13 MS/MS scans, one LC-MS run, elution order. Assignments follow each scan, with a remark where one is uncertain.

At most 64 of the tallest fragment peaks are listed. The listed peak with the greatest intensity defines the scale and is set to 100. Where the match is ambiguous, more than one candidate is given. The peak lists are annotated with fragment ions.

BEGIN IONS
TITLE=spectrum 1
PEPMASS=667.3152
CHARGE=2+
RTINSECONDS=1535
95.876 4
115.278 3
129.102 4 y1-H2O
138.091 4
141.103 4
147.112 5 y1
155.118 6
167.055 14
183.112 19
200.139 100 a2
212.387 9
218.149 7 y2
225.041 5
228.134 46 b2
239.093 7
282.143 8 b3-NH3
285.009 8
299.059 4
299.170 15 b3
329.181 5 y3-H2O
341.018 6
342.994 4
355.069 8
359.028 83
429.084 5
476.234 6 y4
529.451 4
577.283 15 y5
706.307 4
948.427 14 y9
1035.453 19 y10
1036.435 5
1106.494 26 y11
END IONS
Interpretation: NLASGNAETEEAK (confidence 99%)
Molecular formula: C53H88N16O24 | Stretches of unproven order: N1-L2, G5-E8

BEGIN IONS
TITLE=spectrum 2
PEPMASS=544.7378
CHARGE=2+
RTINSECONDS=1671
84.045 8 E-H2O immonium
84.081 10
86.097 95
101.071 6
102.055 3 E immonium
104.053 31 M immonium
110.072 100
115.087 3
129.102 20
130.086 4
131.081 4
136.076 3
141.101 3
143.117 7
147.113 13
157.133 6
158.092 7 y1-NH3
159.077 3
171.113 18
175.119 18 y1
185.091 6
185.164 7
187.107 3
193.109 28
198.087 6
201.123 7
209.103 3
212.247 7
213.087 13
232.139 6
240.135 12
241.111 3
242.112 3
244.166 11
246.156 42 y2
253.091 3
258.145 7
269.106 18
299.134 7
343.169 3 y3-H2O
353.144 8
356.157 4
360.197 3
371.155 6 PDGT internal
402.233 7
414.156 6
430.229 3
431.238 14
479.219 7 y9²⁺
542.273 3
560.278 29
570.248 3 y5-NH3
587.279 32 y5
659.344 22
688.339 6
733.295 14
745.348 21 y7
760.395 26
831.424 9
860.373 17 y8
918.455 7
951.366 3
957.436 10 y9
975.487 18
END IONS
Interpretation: MPDGTPEDAR (confidence 98%)
Molecular formula: C43H69N13O18S | Stretches of unproven order: G4-T5, P6-D8

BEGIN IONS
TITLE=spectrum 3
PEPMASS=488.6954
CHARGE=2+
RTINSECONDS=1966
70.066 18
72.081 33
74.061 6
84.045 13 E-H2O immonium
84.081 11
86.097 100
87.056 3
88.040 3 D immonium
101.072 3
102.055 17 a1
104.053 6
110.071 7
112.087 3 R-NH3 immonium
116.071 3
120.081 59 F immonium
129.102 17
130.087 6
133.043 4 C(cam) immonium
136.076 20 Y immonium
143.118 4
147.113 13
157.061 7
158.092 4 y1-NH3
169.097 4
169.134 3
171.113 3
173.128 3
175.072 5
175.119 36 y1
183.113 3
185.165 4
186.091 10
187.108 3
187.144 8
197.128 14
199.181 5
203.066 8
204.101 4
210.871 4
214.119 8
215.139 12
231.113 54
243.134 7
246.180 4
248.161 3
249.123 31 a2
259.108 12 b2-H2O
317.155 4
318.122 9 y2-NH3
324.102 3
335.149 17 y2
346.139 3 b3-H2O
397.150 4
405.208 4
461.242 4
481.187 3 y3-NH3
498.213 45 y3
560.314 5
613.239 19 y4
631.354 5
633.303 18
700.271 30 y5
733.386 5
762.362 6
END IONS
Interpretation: EFSDYC[Carbamidomethyl]R (confidence 95%)
Molecular formula: C41H57N11O15S | Stretches of unproven order: E1-F2

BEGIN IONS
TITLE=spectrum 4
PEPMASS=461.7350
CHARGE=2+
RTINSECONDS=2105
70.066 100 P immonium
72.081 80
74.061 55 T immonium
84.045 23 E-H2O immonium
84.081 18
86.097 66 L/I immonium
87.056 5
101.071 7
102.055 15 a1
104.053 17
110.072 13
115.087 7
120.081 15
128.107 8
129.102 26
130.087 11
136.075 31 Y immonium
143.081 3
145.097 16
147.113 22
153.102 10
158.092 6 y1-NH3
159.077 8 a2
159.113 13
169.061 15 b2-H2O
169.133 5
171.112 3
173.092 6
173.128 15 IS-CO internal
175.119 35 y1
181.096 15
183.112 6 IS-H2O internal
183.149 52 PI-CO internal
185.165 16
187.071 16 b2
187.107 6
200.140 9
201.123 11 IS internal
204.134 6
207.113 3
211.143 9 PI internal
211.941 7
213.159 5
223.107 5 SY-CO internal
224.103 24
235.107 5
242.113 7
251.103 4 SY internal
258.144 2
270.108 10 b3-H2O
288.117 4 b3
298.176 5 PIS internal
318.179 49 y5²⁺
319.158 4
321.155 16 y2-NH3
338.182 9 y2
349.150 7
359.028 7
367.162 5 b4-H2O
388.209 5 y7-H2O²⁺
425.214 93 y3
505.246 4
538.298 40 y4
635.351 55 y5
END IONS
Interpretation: EGTPISYR (confidence 95%)
Molecular formula: C40H63N11O14 | Stretches of unproven order: E1-G2

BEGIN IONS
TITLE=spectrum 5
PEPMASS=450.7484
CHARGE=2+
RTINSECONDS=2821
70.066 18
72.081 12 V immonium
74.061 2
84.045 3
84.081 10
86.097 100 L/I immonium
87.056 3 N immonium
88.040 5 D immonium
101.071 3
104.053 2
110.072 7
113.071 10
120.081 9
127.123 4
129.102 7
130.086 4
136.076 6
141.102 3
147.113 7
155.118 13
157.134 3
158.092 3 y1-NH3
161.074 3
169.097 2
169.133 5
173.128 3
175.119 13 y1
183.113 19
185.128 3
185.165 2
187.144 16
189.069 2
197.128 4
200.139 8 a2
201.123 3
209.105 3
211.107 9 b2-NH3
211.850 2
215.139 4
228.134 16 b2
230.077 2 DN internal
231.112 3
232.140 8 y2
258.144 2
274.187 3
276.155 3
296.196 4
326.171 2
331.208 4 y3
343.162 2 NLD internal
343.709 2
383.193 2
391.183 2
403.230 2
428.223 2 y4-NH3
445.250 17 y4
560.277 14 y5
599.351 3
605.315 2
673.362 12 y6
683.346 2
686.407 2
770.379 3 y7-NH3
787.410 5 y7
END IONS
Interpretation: LNLDNVGR (confidence 99%)
Molecular formula: C37H65N13O13 | Stretches of unproven order: none

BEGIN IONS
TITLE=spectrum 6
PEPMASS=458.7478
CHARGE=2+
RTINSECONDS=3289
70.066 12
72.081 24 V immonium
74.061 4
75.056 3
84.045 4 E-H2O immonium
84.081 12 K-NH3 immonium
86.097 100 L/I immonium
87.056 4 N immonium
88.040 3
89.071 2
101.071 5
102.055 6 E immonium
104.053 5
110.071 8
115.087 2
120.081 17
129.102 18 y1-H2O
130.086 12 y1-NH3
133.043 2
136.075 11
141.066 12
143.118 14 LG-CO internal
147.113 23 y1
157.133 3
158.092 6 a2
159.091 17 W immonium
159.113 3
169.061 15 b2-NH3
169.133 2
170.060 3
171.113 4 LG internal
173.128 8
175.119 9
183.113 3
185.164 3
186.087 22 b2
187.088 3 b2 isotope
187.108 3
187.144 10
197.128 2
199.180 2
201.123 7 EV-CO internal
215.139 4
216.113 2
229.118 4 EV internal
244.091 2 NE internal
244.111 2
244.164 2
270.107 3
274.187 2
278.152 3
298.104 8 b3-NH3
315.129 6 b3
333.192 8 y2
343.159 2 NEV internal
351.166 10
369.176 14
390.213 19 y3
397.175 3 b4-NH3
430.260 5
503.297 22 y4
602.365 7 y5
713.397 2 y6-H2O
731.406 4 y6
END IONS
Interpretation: ANEVLGWK (confidence 95%)
Molecular formula: C42H65N11O12 | Stretches of unproven order: A1-N2

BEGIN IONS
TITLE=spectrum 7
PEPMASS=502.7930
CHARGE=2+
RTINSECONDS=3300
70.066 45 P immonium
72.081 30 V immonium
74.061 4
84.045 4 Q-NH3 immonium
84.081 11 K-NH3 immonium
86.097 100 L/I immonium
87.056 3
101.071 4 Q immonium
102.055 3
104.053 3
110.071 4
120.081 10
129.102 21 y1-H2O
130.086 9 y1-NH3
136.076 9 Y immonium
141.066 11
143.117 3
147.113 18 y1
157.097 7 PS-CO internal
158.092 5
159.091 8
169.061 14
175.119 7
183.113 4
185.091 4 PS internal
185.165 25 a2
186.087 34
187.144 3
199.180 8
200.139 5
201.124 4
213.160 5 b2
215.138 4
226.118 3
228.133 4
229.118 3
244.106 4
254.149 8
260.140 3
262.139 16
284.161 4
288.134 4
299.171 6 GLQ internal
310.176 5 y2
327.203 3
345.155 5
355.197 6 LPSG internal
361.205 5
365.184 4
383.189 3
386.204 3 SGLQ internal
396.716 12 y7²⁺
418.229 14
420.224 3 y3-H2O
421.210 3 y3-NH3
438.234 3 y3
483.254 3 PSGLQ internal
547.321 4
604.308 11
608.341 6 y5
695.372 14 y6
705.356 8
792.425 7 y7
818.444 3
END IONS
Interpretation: VLPSGLQYK (confidence 90%)
Molecular formula: C47H77N11O13 | Stretches of unproven order: V1-L2, G5-L6

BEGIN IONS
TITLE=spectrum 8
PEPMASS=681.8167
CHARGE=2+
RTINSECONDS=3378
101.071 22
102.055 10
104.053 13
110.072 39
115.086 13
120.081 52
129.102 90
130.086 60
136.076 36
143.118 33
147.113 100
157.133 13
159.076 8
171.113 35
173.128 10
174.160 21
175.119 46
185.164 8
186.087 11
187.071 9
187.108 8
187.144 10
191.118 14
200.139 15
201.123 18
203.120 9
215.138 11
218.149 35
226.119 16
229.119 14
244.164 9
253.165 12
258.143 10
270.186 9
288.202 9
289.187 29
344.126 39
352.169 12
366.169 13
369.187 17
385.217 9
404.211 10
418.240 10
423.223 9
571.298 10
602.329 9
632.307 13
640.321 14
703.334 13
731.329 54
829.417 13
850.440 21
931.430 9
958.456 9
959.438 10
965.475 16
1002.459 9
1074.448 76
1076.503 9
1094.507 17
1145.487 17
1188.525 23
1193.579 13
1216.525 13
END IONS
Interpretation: unidentified

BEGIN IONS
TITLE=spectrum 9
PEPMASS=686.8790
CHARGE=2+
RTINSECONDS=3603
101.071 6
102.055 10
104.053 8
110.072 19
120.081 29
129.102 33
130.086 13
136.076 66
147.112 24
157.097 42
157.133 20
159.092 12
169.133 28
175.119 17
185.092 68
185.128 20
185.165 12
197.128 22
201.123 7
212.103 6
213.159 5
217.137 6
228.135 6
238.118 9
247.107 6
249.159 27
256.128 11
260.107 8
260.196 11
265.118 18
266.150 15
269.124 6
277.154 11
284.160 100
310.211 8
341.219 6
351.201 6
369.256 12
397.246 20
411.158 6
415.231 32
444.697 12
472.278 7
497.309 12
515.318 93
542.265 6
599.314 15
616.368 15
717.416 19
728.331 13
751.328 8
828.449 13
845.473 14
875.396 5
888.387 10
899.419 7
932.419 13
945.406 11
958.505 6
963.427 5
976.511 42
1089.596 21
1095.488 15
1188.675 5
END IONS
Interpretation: none found
Several fragments fit a peptide of similar m/z: YLYGFGETEHR (2+), giving y1 175.12, b2 277.15, y4 542.27, y6 728.33, y7 875.40, y8 932.42, y9 1095.49

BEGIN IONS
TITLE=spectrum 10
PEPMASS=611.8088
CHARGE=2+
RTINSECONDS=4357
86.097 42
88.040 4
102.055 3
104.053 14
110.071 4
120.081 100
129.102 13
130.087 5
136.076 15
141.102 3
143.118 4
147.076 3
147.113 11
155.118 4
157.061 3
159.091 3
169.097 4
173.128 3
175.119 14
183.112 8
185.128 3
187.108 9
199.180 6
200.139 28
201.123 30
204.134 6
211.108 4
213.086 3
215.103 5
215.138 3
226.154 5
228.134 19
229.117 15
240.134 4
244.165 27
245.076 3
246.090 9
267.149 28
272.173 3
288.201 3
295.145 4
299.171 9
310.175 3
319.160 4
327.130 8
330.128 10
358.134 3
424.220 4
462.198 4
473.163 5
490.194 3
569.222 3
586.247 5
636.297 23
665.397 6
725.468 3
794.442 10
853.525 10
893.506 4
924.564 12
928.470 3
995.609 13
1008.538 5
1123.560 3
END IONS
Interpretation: not identified

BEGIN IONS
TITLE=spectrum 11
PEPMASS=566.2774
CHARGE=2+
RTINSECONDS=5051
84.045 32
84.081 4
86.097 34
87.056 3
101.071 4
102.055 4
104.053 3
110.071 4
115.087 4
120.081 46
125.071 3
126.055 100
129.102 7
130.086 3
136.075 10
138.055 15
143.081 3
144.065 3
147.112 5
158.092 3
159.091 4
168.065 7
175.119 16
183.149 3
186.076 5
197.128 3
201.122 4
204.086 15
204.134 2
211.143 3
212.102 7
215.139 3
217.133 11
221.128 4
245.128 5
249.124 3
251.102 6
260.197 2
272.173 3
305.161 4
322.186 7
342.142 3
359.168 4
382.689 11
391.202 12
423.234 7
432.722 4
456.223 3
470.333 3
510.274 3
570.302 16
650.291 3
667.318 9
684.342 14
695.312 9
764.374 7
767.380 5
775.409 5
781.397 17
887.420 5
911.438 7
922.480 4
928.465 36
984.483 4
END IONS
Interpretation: no reliable match

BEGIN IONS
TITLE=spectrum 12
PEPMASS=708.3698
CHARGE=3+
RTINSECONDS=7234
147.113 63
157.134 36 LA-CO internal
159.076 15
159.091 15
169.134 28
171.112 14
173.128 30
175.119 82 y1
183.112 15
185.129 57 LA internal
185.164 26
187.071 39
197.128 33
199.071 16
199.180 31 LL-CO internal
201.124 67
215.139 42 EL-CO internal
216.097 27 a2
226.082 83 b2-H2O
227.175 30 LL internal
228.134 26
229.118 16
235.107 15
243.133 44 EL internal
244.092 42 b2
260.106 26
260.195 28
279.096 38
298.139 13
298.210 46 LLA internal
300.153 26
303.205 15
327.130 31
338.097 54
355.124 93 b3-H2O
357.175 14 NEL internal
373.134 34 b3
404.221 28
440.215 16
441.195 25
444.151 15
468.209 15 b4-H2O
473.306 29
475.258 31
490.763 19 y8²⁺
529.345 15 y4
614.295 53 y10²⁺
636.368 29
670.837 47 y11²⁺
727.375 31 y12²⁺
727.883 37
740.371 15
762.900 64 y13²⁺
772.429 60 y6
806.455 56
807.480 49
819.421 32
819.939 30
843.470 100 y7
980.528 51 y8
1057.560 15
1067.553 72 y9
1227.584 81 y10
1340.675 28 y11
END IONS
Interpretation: ENELLALLC[Carbamidomethyl]SHANEILQR (confidence 99%)
Molecular formula: C90H151N27O30S | Stretches of unproven order: E1-N2, N13-E14, I15-Q17

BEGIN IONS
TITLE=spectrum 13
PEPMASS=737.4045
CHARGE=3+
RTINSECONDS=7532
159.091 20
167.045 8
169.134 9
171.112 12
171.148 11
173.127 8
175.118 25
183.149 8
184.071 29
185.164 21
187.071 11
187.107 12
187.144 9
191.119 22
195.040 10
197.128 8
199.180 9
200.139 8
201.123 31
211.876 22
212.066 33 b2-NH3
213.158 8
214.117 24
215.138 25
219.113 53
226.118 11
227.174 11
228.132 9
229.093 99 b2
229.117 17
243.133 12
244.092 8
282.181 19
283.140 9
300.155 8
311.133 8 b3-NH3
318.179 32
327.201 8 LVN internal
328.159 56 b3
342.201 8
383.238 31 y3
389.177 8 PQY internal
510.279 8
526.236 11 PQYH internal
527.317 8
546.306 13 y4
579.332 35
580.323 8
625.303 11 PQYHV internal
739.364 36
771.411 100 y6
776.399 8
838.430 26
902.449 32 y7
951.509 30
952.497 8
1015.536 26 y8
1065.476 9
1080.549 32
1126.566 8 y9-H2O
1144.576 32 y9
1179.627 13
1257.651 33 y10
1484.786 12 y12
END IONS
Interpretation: NNVVSLVNLLELMPQYHVK (confidence 99%)
Molecular formula: C100H164N26O28S | Stretches of unproven order: V4-V7, N8-L9, P14-Q15, H17-K19

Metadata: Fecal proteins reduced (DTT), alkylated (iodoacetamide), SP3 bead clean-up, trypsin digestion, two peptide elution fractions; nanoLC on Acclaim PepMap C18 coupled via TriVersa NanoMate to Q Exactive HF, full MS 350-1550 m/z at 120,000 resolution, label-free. Sample details: organism: human gut metagenome; material: feces. The digest was prepared with trypsin. The data come from Q Exactive HF.